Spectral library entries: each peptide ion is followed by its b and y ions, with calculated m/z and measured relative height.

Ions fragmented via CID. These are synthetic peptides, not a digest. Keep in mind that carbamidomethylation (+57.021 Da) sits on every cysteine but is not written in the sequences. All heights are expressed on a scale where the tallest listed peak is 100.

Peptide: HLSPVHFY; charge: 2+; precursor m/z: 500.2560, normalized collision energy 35
182.081	21	y1
251.150	43	b2
267.655	1	b5(2+)
283.142	1	y4(2+)
329.150	35	y2
331.668	3	y5(2+)
336.185	100	b6(2+)
338.182	10	b3
409.719	93	b7(2+)
431.727	1	y7(2+)
435.235	3	b4
466.208	16	y3
534.303	28	b5
565.277	1	y4
662.330	13	y5
671.362	39	b6
749.362	54	y6
818.431	13	b7
862.446	12	y7

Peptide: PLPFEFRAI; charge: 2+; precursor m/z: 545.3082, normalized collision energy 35
211.144	19	b2
440.240	100	y7(2+)
444.242	3	b7(2+)
479.761	7	b8(2+)
496.782	4	y8(2+)
506.309	4	y4
584.308	2	b5
635.351	4	y5
782.420	2	y6
879.472	80	y7

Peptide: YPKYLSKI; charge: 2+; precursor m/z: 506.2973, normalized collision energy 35
260.197	6	y2
261.123	10	b2
276.644	3	b4(2+)
312.192	2	y5(2+)
347.229	10	y3
376.239	66	y6(2+)
389.218	8	b3
424.766	51	y7(2+)
440.750	100	b7(2+)
460.313	14	y4
552.282	6	b4
623.376	20	y5
665.366	14	b5
751.471	22	y6
752.398	31	b6
848.524	10	y7
880.493	13	b7